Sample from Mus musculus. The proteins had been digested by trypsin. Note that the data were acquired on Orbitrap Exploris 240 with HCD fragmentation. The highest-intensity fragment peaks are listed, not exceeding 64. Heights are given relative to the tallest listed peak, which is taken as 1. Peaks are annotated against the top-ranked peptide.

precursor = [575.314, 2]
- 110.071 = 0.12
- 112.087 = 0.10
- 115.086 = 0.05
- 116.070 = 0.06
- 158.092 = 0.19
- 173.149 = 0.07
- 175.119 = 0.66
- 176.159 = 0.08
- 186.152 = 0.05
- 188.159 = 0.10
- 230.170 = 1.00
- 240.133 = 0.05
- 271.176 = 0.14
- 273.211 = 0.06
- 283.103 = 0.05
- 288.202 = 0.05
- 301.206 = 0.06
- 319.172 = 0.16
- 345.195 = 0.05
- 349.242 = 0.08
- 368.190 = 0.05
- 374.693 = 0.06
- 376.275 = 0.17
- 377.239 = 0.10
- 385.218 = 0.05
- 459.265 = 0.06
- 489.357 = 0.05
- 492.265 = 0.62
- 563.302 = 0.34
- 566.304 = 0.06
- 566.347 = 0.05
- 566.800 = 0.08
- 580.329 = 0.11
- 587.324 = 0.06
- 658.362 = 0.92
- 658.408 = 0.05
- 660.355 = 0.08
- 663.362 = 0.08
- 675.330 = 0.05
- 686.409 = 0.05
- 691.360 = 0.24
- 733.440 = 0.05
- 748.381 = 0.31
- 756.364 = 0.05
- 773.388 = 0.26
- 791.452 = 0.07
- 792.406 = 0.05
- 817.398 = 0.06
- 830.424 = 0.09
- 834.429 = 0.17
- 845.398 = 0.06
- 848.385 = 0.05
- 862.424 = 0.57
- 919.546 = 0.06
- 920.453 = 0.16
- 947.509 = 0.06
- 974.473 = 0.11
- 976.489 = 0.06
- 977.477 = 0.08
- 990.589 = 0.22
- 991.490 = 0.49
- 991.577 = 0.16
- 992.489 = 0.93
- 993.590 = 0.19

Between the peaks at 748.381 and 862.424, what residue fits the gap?
Gap: 114.043 | Match: asparagine (N) | Residue mass: 114.043

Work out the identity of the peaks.
175.119 -> y1, 288.202 -> y2, 459.265 -> y4, 587.324 -> y5, 658.362 -> y6, 773.388 -> y7, 377.239 -> b1, 492.265 -> b2, 563.302 -> b3, 691.360 -> b4, 748.381 -> b5, 862.424 -> b6, 158.092 -> y1-17, 271.176 -> y2-17, 385.218 -> y3-17, 756.364 -> y7-17, 845.398 -> b6-17, 349.242 -> a1, 663.362 -> a4, 834.429 -> a6, 566.304 -> p-18(2+), 566.800 -> p-17(2+), 112.087 -> Imm-R-17, 230.170 -> intact tag

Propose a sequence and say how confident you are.
[TMT6plex]-FDAQGNLR [0.99]

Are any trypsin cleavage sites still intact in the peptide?
None were missed.